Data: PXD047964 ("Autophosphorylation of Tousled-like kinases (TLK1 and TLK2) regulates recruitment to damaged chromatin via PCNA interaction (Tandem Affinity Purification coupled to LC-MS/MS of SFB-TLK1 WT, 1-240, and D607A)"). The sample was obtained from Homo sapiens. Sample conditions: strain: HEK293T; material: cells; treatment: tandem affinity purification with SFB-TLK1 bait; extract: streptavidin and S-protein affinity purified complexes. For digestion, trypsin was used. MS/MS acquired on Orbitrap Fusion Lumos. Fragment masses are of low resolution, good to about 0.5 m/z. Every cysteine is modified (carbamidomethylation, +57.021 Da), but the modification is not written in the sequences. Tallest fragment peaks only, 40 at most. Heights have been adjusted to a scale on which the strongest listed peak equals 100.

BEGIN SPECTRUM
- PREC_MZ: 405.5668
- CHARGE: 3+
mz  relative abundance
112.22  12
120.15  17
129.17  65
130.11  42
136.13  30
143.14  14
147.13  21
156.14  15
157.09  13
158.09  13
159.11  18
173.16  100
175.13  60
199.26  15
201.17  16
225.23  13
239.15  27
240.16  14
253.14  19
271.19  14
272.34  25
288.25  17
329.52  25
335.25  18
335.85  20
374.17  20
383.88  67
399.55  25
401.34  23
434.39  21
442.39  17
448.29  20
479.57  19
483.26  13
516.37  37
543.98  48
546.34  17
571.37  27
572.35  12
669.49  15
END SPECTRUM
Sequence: KEGRIDDLLR
Confidence: 0.99
Other possibilities: none
PTMs: none; Molecular formula: C51H91N17O17; Intensity explained: 23%; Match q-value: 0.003; Measured neutral mass: 1213.679 Da
Marked peaks: 175.13 is y1 | 543.98 is y9++ | 516.37 is y4 | 401.34 is y3 | 479.57 is y8++ | 288.25 is y2 | 271.19 is y2-NH3 | 158.09 is b3++ or y1-NH3